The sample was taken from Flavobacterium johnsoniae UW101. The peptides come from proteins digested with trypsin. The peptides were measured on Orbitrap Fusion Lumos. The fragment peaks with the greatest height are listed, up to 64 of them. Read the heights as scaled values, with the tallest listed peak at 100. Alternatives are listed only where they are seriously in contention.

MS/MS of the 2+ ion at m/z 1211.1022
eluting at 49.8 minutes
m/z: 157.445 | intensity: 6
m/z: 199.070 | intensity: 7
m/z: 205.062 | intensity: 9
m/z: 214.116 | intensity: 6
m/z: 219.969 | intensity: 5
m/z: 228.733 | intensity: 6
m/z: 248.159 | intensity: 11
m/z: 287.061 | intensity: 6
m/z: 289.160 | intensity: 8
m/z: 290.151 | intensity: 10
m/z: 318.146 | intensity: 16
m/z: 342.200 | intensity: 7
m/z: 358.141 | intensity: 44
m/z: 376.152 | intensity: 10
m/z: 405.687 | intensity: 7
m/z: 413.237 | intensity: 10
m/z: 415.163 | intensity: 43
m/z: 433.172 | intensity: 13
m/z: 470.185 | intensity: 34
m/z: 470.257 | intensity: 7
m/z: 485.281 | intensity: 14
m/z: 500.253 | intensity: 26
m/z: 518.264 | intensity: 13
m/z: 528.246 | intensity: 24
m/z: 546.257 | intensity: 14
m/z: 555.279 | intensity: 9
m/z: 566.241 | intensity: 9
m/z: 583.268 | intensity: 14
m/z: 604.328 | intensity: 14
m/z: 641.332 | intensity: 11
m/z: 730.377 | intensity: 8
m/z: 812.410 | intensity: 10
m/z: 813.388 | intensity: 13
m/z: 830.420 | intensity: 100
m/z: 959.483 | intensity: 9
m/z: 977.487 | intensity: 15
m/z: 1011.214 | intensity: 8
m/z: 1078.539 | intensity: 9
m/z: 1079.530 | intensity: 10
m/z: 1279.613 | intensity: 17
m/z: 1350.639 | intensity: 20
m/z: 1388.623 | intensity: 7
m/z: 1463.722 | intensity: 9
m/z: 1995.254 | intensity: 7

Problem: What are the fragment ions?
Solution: 248.16: y2, 604.33: y5, 830.42: y7, 977.49: y8, 1078.54: y9, 1279.61: y11, 1350.64: y12, 1463.72: y13, 376.15: b3, 433.17: b4, 546.26: b5, 730.38: b7, 812.41: y7-H2O, 813.39: y7-NH3, 959.48: y8-H2O, 358.14: b3-H2O, 415.16: b4-H2O, 528.25: b5-H2O, 641.33: b6-H2O, 518.26: a5, 205.06: int. M(+15.99)G, 318.15: int. M(+15.99)GI, 342.20: int. DLL, 413.24: int. ILAD, 470.19: int. PENE, 583.27: int. PENEL

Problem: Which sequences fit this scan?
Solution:
1. EVM(+15.99)GILADLLANSTFPENELTK: confident

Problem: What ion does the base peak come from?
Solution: Peak at m/z 830.420, assigned y7: the last 7 residues (PENELTK), charge 1+.

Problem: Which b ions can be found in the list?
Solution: b3, b4, b5 and b7.

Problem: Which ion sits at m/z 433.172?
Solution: m/z: 433.172 | Ion: b4 | Description: the first 4 residues (EVMG), charge 1+